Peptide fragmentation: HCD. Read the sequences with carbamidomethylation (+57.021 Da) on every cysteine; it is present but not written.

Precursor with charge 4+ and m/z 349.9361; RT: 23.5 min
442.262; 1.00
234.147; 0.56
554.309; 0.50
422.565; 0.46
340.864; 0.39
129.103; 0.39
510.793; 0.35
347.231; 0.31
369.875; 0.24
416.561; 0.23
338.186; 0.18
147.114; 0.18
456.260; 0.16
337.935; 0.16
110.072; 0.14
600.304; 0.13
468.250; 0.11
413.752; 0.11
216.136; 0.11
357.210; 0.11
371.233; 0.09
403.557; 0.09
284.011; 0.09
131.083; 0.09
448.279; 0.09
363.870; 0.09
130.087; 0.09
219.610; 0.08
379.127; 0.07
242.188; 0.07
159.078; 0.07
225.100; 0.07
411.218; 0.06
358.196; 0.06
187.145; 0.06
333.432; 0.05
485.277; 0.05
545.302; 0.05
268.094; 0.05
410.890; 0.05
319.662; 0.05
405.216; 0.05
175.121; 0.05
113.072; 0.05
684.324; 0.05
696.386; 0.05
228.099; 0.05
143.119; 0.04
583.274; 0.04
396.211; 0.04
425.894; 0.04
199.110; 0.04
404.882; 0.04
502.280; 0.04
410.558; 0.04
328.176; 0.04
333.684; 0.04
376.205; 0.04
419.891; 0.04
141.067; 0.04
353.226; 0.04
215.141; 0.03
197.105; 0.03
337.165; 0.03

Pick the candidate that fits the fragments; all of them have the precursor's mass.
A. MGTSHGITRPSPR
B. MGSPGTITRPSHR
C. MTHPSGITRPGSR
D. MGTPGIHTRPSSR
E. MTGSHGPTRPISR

Option A, MGTSHGITRPSPR. The b and y ion matches total 12 for A, 3 for B, 2 for C, 5 for D and 8 for E.

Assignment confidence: 0.99
Fragment assignments:
  110.07 H immonium
  131.08 int GT-CO
  141.07 int GT-H2O
  159.08 int GT
  175.12 y1
  187.15 int IT-CO
  197.11 int SH-CO
  215.14 int IT
  225.10 int SH
  340.86 y9+++
  357.21 y6++
  369.88 y10+++
  403.56 y11+++
  413.75 y7++
  422.57 y12+++
  442.26 y8++
  456.26 y4
  502.28 y9-NH3++
  510.79 y9++
  545.30 y10-H2O++
  554.31 y10++
  684.32 b7
  696.39 y6-NH3